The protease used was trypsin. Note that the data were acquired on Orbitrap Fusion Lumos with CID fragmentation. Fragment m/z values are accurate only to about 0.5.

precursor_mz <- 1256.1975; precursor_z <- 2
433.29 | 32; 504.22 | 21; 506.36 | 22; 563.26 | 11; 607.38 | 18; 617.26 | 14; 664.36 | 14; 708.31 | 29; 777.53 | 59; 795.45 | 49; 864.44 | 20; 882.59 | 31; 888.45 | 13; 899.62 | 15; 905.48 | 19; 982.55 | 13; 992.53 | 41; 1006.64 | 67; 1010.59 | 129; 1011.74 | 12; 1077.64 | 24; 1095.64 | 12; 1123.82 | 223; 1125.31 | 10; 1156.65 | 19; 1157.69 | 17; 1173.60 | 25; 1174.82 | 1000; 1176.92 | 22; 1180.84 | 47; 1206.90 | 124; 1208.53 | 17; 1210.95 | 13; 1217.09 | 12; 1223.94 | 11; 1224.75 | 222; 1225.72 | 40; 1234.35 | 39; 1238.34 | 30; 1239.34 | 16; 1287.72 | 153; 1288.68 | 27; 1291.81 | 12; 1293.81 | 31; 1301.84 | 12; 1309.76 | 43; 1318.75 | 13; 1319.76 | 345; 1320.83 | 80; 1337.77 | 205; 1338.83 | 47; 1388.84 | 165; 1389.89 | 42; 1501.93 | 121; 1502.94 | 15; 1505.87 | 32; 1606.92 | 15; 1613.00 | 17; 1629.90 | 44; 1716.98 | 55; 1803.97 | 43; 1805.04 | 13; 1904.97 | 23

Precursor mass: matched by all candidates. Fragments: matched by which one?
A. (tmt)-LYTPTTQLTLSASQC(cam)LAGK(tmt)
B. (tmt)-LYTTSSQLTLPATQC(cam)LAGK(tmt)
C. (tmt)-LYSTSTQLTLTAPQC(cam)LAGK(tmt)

Candidate B. Totals of matched b and y ions: 10 for A, 26 for B and 17 for C.

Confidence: 0.99
Peaks accounted for: 433.29 y2, 1006.64 y7, 1077.64 y8, 1174.82 y9, 1287.72 y10, 1388.84 y11, 1501.93 y12, 1629.90 y13, 1803.97 y15, 1904.97 y16, 506.36 b2, 607.38 b3, 795.45 b5, 882.59 b6, 1010.59 b7, 1123.82 b8, 1224.75 b9, 1337.77 b10, 1505.87 b12, 1606.92 b13, 1156.65 y9-H2O, 864.44 b6-H2O, 992.53 b7-H2O, 1206.90 b9-H2O, 1319.76 b10-H2O, 1309.76 a10, 1011.74 b7 M+1, 1225.72 b9 M+1, 1288.68 y10 M+1, 1338.83 b10 M+1, 1389.89 y11 M+1, 1502.94 y12 M+1, 1805.04 y15 M+1